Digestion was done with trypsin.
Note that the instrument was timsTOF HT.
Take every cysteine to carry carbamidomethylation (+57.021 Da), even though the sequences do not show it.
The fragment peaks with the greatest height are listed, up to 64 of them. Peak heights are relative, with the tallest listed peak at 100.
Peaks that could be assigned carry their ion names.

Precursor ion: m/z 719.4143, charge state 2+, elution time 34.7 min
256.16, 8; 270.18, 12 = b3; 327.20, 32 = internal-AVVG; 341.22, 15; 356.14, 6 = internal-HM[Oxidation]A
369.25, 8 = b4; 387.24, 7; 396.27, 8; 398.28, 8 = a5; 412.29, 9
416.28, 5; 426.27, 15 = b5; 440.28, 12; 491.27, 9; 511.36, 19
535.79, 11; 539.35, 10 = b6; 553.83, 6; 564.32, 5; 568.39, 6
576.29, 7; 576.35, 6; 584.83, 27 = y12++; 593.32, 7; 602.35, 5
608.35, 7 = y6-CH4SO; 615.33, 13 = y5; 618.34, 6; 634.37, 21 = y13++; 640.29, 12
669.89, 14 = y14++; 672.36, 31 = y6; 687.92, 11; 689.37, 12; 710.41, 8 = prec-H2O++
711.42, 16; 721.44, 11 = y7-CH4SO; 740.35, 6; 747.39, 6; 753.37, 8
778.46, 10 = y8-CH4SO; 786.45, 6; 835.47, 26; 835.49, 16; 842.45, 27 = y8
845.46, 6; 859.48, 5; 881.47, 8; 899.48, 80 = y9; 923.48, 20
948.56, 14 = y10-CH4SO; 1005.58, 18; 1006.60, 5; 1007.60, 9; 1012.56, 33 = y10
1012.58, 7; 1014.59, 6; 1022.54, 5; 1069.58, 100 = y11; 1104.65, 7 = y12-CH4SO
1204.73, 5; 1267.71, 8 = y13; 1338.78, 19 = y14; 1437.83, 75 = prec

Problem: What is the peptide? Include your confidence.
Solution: VAVVGLGGLGHM[Oxidation]AIK
ID confidence: secure